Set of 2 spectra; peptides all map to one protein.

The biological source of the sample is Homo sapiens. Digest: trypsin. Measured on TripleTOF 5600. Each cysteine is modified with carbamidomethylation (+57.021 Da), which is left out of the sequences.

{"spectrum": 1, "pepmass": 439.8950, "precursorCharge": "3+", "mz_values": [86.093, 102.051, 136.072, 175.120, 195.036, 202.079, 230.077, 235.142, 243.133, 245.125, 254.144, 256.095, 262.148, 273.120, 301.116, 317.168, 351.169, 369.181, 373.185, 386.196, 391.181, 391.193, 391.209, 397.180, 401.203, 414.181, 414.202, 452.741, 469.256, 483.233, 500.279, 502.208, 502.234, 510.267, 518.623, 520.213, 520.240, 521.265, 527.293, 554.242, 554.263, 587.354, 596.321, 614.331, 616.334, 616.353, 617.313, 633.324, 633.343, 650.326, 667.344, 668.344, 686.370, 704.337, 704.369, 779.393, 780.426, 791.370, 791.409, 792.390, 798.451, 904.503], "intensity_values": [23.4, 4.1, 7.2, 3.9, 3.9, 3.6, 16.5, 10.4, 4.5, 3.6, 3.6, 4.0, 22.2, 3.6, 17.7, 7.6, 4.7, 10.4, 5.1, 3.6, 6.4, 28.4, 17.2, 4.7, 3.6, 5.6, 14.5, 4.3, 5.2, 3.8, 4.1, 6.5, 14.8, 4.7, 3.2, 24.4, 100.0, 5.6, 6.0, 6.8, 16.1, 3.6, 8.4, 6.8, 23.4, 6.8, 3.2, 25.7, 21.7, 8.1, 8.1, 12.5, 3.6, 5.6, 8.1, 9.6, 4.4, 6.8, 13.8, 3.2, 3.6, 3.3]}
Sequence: DNALLSAIEESR
Conf.: 99%
Peaks accounted for: y1 (175.120), y2 (262.148), y3 (391.193), y4 (520.240), y5 (633.324), y5^2+ (317.168), y6 (704.369), y7 (791.409), y8^2+ (452.741), b2 (230.077), b3 (301.116), b4 (414.202), b5 (527.293), b8 (798.451), y2-NH3 (245.125), y3-H2O (373.185), y4-H2O (502.234), y9-H2O^2+ (500.279), b4-NH3 (397.180), b5-NH3 (510.267), b7-H2O (667.344), b8-H2O (780.426), a2 (202.079), a3 (273.120), int(IE) (243.133), int(SAIE) (401.203)

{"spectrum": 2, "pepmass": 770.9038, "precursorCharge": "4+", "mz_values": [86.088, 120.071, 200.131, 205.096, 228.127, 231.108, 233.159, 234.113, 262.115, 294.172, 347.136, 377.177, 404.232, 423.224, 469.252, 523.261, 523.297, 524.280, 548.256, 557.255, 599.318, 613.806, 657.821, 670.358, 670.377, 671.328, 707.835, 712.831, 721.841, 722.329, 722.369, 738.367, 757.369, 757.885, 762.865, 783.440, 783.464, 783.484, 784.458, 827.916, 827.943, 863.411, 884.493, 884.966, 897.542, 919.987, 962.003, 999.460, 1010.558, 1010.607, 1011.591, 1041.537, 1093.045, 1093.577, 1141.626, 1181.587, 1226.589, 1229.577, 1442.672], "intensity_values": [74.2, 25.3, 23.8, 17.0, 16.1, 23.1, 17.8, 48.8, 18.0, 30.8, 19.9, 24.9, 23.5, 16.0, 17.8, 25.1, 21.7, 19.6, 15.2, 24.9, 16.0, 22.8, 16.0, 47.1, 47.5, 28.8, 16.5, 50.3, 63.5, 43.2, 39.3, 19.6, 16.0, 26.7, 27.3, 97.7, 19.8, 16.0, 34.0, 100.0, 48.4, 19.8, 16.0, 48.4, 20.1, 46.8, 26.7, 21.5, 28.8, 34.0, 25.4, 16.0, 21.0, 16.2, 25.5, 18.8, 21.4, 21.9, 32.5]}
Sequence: NFSDEIRHNLSEVLLATMNILFTQFK
Conf.: 99%
Peaks accounted for: y4 (523.297), y5 (670.358), y6 (783.440), y8 (1010.558), y9 (1141.626), y15^2+ (884.493), b2 (262.115), b8 (999.460), b9^2+ (557.255), b10 (1226.589), b10^2+ (613.806), b12 (1442.672), b12^2+ (721.841), b14^2+ (827.916), b16^2+ (919.987), b19^2+ (1093.045), y3-H2O (404.232), b9-H2O^2+ (548.256), b12-H2O^2+ (712.831), b13-NH3^2+ (762.865), b17-NH3^2+ (962.003)

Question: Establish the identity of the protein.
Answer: Nuclear pore complex protein Nup93 (NUP93, Q8N1F7).

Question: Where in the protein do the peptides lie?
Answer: DNALLSAIEESR (107-118), NFSDEIRHNLSEVLLATMNILFTQFK (736-761).

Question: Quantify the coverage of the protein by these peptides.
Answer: A total of 38 of 819 residues (5%).